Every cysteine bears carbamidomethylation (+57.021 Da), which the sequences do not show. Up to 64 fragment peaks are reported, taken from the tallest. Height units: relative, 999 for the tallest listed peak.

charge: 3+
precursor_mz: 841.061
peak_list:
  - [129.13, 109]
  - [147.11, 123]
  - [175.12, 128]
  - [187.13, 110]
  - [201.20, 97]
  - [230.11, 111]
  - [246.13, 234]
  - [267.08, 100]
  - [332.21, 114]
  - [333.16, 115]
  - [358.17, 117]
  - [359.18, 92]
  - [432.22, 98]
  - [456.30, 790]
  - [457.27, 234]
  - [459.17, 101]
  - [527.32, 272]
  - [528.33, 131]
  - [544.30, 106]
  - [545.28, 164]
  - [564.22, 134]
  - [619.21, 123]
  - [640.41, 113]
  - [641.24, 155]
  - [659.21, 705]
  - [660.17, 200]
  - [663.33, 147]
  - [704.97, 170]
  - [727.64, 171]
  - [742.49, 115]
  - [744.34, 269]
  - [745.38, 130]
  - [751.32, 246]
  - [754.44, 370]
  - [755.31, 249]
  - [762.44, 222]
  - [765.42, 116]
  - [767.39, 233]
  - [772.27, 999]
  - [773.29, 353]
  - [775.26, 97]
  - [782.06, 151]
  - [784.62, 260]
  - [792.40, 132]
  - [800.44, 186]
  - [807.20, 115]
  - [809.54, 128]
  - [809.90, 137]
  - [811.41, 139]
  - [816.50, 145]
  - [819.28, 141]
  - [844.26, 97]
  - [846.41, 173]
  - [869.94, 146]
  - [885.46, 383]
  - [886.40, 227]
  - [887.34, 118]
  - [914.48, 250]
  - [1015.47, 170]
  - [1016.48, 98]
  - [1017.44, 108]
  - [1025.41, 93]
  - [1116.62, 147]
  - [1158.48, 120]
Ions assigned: 147.11 = y1 | 246.13 = y2 | 456.30 = y4 | 527.32 = y5 | 640.41 = y6 | 800.44 = y7 | 914.48 = y8 | 1015.47 = y9 | 1116.62 = y10 | 775.26 = y14++ | 267.08 = b2 | 545.28 = b4 | 659.21 = b5 | 772.27 = b6 | 885.46 = b7 | 544.30 = b9++ | 1158.48 = b10 | 641.24 = b5-H2O | 744.34 = a6 | 457.27 = y4 isotope | 660.17 = b5 isotope | 773.29 = b6 isotope | 886.40 = b7 isotope | 1016.48 = y9 isotope
Likeliest peptide: HEDYNIISN(deam)ASCTTNCLAPIVK (high, 95%)
Mods: deamidation on N9
Chemical formula: C106H169N29O38S2
Calculated mass: 2520.1625 Da
Explained intensity: 53%
Bonds covered: 17 of 21
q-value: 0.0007
Protein's organism: Trichodesmium erythraeum
Observed mass: 2520.161 Da

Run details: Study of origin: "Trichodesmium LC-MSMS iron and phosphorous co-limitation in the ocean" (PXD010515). Sample species: Trichodesmium erythraeum IMS101. The sample: strain: IMS101. The protease here was trypsin. Measurements were performed with Orbitrap Fusion as the instrument. Expect fragment mass errors of up to 0.5 m/z.